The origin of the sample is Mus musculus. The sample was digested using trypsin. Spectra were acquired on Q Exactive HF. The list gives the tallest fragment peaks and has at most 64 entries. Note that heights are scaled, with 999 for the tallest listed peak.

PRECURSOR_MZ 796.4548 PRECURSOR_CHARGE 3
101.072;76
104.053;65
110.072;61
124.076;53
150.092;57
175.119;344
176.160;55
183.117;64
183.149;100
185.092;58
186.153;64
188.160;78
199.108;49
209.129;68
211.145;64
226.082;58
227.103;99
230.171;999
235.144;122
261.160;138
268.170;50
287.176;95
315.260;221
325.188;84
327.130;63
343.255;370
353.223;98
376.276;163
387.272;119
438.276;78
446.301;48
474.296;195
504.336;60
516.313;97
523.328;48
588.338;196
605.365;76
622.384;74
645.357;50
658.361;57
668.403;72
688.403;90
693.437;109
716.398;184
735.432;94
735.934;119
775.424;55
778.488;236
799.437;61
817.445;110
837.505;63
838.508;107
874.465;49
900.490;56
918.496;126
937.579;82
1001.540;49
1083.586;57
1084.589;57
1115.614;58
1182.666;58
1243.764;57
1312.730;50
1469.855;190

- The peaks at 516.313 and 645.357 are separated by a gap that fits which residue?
  The residue mass of glutamate (E) is 129.043, which matches the gap of 129.044.

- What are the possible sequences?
  (+229.16)-LMNQTTPEIQK(+229.16)EEVIR
ID confidence: confident

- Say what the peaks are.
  {"y1": 175.12, "y3": 387.27, "y4": 516.31, "y5": 645.36, "y8": 1243.76, "y8^2": 622.38, "y10": 1469.86, "y10^2": 735.43, "b1": 343.26, "b2": 474.30, "b3": 588.34, "b4": 716.40, "b5": 817.45, "b6": 918.50, "b5-H2O": 799.44, "a1": 315.26, "a2": 446.30, "a4": 688.40, "immonium Q": 101.07, "immonium M": 104.05, "tag ion": 230.17, "y10^2 13C": 735.93}

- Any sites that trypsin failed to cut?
  1, located after K11.

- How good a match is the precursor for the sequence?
  The deviation from the calculated m/z of 796.4505 is +5.4 ppm.

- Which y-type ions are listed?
  y1, y3, y4, y5, y8 and y10.

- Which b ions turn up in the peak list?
  b1, b2, b3, b4, b5 and b6.